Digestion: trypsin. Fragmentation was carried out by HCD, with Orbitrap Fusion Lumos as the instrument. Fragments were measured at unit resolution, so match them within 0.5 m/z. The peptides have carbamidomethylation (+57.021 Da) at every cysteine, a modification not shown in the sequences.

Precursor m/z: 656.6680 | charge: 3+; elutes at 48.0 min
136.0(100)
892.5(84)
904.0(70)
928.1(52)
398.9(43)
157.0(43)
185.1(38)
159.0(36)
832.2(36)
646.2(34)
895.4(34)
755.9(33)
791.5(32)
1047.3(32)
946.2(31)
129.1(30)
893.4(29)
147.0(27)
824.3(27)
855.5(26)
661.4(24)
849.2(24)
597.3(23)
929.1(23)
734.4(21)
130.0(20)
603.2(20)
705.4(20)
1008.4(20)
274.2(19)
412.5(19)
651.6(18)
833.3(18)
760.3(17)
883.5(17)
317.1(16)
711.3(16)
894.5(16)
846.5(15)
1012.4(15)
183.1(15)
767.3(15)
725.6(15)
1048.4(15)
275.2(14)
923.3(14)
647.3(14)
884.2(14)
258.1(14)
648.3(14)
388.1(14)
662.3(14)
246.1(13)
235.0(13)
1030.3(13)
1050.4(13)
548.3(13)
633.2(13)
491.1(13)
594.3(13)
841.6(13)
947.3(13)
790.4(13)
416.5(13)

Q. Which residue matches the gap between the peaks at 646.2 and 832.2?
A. Spacing 186.0 -> tryptophan (W), residue mass 186.1.

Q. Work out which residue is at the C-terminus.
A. K, that is, lysine.

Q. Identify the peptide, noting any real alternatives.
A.
* LASDATSWQNKYNTLQK	almost certain

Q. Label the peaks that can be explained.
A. imm. Y at 136.0, y15²⁺ at 892.5, y16²⁺ at 928.1, a2 at 157.0, b2 at 185.1, imm. W at 159.0, b8 at 832.2, b7 at 646.2, y12²⁺ at 755.9, y13²⁺ at 791.5, y1-H2O at 129.1, y1 at 147.0, y14²⁺ at 849.2, y5 at 603.2, y11²⁺ at 705.4, y8 at 1008.4, b8 13C at 833.3, b7 13C at 647.3, y2-NH3 at 258.1, y3 at 388.1, b8²⁺ at 416.5

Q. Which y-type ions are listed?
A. y1, y3, y5, y8, y11, y12, y13, y14, y15 and y16.

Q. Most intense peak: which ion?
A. m/z 136.0 is labelled imm. Y, which refers to the immonium ion of tyrosine.